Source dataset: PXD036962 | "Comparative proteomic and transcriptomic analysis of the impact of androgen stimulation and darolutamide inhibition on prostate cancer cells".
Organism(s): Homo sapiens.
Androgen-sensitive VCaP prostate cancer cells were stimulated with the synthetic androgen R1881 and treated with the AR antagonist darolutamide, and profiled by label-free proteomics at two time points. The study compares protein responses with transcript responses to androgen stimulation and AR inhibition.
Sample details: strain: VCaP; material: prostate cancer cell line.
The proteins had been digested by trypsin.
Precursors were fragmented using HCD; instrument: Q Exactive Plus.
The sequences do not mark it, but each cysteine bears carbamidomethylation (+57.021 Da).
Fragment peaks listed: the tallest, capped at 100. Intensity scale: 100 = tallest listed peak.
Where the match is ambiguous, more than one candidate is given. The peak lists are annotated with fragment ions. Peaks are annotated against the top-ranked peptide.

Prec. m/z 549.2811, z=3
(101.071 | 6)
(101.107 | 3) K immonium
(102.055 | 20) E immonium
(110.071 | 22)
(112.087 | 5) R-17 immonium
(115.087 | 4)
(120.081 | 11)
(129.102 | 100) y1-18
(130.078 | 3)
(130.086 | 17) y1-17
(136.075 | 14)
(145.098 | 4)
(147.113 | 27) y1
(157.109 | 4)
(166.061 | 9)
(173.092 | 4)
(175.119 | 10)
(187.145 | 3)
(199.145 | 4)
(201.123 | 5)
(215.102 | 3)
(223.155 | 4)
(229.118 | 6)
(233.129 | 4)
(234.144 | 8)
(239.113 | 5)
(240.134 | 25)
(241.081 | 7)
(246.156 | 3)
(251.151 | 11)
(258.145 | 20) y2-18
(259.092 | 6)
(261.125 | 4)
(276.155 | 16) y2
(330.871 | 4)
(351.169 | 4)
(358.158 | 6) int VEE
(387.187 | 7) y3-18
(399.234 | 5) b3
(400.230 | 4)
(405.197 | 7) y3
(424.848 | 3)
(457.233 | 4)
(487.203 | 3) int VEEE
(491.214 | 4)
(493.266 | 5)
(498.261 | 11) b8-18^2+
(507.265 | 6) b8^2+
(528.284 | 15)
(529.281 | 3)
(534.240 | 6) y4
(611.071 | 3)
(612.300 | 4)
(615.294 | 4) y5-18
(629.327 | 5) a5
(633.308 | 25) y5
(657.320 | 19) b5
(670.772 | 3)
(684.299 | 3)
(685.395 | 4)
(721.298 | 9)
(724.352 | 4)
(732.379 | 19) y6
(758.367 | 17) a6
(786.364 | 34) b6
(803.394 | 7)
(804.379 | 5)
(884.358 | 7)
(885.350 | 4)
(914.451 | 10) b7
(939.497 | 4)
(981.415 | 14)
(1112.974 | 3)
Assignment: RLEEEEKVVEEEK [confident]
Chemical formula: C69H116N18O28
Mass error: +0.5 ppm
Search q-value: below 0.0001
Protein's organism: Homo sapiens
Precursor neutral mass: 1644.821 Da
Order taken from the database: R1-E3